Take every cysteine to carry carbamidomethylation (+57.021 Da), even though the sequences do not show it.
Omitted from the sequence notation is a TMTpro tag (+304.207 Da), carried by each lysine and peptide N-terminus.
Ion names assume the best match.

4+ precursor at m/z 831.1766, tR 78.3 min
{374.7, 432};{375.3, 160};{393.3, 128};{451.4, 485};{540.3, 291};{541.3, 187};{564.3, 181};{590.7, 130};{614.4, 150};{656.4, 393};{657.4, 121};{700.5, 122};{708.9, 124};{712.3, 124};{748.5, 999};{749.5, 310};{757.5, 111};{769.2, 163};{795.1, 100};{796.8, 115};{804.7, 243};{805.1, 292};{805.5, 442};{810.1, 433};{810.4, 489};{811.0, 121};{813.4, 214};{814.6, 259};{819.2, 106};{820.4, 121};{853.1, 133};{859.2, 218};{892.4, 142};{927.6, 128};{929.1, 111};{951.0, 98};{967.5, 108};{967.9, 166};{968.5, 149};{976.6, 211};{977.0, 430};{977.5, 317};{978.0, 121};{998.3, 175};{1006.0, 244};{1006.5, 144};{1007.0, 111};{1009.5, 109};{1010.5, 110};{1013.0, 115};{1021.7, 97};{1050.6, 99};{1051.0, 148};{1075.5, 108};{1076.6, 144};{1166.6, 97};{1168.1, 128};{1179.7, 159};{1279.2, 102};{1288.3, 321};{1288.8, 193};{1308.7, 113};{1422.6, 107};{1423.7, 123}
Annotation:
- 451.4: y1 +K
- 748.5: y4 +PEA
- 374.7: y4^2+
- 656.4: y10^2+
- 1009.5: b6
- 1179.7: b8 +GI
- 1308.7: b9 +E
- 1422.6: b10 +N
- 1006.0: b16^2+
- 749.5: y4 13C
What it could be: {"M[Oxidation]DSNIQGIENPGFEASPPAQGIPEAK": "fairly high, 90%"}
Modified residues: oxidation on M1 | Intensity explained: 26% | Protein: V-type immunoglobulin domain-containing suppressor of T-cell activation (VSIR, Q9H7M9) | Position in protein: 233-258 | Taxon: Homo sapiens | Neutral mass: 3320.677 Da

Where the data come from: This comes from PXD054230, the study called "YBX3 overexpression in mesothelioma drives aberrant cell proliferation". Sample species: Homo sapiens. The study examines changes in RNA-binding proteins in malignant pleural mesothelioma using orthogonal organic phase separation (OOPS). Interfaces (RNA-bound proteins) and inputs (total proteome) of three patient-derived mesothelioma cell lines and healthy primary control cells grown under standard conditions were TMT-multiplexed and analysed, with each deposited result covering all cell lines. The sample: material: cultured cells; extract: OOPS interface (RNA-bound proteins); mixed conditions: mesothelioma patient-derived cell lines 7T, 8T, 13T and healthy primary control cells. Enzyme used for proteolysis: trypsin. Peptides were fragmented with CID and the spectra were recorded on Orbitrap Fusion Lumos. Expect fragment mass errors of up to 0.5 m/z.